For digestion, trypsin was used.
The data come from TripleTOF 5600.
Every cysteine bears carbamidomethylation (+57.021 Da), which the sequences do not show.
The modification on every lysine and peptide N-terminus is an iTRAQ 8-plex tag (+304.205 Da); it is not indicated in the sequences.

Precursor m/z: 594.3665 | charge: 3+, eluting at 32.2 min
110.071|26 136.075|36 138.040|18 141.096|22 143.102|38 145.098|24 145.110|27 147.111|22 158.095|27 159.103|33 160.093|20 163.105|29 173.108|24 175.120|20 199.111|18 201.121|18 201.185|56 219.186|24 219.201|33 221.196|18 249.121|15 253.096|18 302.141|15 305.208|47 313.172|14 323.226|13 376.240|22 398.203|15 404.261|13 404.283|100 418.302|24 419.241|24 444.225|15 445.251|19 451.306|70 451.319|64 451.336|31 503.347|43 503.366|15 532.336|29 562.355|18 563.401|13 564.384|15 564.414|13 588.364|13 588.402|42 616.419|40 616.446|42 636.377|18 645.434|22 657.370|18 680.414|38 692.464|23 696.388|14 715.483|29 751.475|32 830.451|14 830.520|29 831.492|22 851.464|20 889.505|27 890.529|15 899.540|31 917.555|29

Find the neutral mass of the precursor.
Computed: 1780.078 Da. Method: (m/z − 1.00728) × 3.

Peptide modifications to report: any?
Nope.

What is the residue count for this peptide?
Length: 11 residues.

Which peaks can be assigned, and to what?
376.240 (y4(2+)) | 404.283 (b1) | 451.319 (y1) | 503.347 (b2) | 562.355 (y2-NH3) | 588.364 (precursor-H2O(3+)) | 616.446 (b3) | 680.414 (y3) | 751.475 (y4) | 830.520 (b5) | 899.540 (b6-H2O) | 917.555 (b6)

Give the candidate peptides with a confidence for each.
{"VVLVDSLATQK": "99%"}